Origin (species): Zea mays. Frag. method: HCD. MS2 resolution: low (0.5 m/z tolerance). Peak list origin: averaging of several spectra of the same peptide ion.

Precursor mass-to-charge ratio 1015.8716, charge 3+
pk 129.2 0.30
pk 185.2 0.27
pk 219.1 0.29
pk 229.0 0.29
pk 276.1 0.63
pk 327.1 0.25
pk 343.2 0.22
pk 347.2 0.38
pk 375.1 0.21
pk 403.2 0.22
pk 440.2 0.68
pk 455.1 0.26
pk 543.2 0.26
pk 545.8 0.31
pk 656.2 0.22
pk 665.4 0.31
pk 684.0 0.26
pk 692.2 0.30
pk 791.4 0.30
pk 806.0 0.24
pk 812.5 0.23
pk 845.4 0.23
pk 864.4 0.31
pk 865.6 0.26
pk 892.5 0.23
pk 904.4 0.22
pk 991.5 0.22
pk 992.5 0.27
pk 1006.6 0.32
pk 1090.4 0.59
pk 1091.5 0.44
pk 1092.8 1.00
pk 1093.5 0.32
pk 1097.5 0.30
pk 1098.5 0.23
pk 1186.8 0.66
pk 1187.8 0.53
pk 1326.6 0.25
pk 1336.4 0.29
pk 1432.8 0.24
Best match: AFGVAN[Deamidated]ITSPNENPSIAQQQLAQPKPPVK
Confidence: tentative, 55%
Not ruled out: AFGVANITSPN[Deamidated]ENPSIAQQQLAQPKPPVK - doubtful, 15%; AFGVANITSPNEN[Deamidated]PSIAQQQLAQPKPPVK - doubtful, 15%
These differ only in where the modification sits.
Fragment annotation (first sequence): 1092.8 [y20++], 440.2 [y4], 1186.8 [y22++], 276.1 [b3], 347.2 [a4], 864.4 [y8], 665.4 [y6], 791.4 [y22+++], 229.0 [y2-NH3], 219.1 [b2], 1336.4 [y25++], 992.5 [y28+++], 865.6 [y16++], 543.2 [b6-H2O], 1432.8 [y13], 845.4 [b9-NH3], 343.2 [y3], 656.2 [b7-H2O], 375.1 [b4]